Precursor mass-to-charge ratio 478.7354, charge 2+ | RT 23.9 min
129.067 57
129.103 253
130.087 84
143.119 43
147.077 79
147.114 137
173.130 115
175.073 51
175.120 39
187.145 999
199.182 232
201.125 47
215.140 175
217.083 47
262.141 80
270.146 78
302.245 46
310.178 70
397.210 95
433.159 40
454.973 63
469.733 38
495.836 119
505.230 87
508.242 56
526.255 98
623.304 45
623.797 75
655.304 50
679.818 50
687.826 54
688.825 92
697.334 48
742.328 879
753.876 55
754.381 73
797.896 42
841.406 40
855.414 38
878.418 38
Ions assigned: 129.10: y1-H2O, 130.09: y1-NH3, 147.11: y1, 173.13: int LS-CO, 187.15: a2, 201.13: int LS, 215.14: b2, 217.08: int SE, 310.18: y2, 397.21: y3, 433.16: int SEES, 469.73: p-H2O(2+), 508.24: y4-H2O, 526.26: y4, 742.33: y6, 855.41: y7
Sequences that fit:
1) TLSEESYK 0.99
Residues the ladder does not order: S3-E4

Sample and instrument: The material is from Homo sapiens. The spectra were recorded with HCD fragmentation.